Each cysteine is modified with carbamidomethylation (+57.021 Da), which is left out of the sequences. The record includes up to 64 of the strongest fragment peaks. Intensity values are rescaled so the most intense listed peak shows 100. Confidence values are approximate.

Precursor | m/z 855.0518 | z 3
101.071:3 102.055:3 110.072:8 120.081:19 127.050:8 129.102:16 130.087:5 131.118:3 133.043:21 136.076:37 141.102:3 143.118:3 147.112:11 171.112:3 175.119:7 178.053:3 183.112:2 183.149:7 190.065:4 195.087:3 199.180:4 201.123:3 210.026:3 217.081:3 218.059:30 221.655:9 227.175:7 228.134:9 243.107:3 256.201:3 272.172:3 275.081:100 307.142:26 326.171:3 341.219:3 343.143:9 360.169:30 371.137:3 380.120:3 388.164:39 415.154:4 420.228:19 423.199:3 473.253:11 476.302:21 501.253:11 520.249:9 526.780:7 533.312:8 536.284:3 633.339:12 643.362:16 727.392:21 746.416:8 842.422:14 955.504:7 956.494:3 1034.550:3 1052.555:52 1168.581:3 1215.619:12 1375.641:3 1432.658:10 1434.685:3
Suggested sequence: CGGLLSEGDNQGCYPLDGHILCK (almost certain)
PTMs: only the fixed ones
Calculated mass: 2562.1301 Da
Matched intensity: 81%
From protein: Lipoma-preferred partner (LPP, Q93052)
Location: 572-594
Measured neutral mass: 2562.134 Da
Labelled peaks: 275.081 -> b3, 1052.555 -> y9, 388.164 -> b4, 136.076 -> imm(Y), 218.059 -> b2, 360.169 -> a4, 307.142 -> y2, 133.043 -> a1, 727.392 -> y6, 420.228 -> y3, 129.102 -> y1-H2O, 842.422 -> y7, 1215.619 -> y10, 633.339 -> PLDGHI internal, 501.253 -> b5, 147.112 -> y1, 473.253 -> a5, 1432.658 -> y12, 228.134 -> GGL internal, 520.249 -> PLDGH internal, 110.072 -> imm(H), 533.312 -> y4, 526.780 -> y9++, 227.175 -> LL internal, 955.504 -> y8, 130.087 -> y1-NH3, 199.180 -> LL-CO internal, 190.065 -> a2, 415.154 -> GDNQ internal, 326.171 -> PLD internal, 171.112 -> GL internal, 341.219 -> GGLL internal, 243.107 -> NQ internal, 143.118 -> GL-CO internal, 101.071 -> imm(Q), 1034.550 -> y9-H2O, 102.055 -> imm(E), 423.199 -> LDGH internal, 217.081 -> SE internal, 201.123 -> LS internal, 195.087 -> GH internal, 1375.641 -> y11, 183.112 -> LS-H2O internal

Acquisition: The sample originates from Homo sapiens. Recorded for this sample: material: colon tissue; method: LC-MS/MS, Q Exactive HF. The technique used to fragment the peptides was HCD.